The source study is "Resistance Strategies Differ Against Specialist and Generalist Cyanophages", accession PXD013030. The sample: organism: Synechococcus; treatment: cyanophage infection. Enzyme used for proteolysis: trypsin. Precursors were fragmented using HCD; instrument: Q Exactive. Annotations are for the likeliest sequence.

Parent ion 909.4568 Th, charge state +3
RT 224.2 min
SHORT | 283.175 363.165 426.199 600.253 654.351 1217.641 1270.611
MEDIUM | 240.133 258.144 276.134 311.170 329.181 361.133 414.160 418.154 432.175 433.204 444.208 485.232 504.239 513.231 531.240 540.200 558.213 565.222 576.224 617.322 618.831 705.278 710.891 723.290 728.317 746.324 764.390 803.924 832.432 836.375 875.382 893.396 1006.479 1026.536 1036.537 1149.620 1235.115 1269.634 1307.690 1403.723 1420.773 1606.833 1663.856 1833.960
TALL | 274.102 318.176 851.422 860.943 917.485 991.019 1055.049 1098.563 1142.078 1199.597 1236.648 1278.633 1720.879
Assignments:
  240.13 b(3)-H2O
  258.14 b(3)
  274.10 internal SAD
  276.13 internal GAF
  311.17 b(4)-H2O
  318.18 y(3)
  329.18 b(4)
  361.13 internal SADS
  363.17 internal SGAF
  426.20 b(5)-H2O
  433.20 y(4)
  444.21 b(5)
  504.24 y(5)
  513.23 b(6)-H2O
  531.24 b(6)
  617.32 y(6)
  618.83 y(11)++
  654.35 y(12)++
  710.89 y(13)++
  728.32 b(9)-H2O
  746.32 b(9)
  764.39 y(7)
  803.92 y(15)++
  832.43 y(16)++
  851.42 y(8)
  860.94 y(17)++
  875.38 b(10)-H2O
  893.40 b(10)
  917.49 y(18)++
  991.02 y(19)++
  1006.48 b(11)
  1026.54 y(20)++
  1036.54 y(9)
  1055.05 y(21)++
  1098.56 y(22)++
  1142.08 y(23)++
  1149.62 y(10)
  1199.60 y(24)++
  1235.12 y(25)++
  1236.65 y(11)
  1278.63 y(26)++
  1307.69 y(12)
  1420.77 y(13)
  1606.83 y(15)
  1663.86 y(16)
  1720.88 y(17)
  1833.96 y(18)
Best candidate: AVSADSSGAFIGGGELASLK(+57.02)SFIADGNK, probability 0.90
Molecular formula: C118H188N32O42; Mass error: -2.7 ppm; Bond coverage: 23 of 27; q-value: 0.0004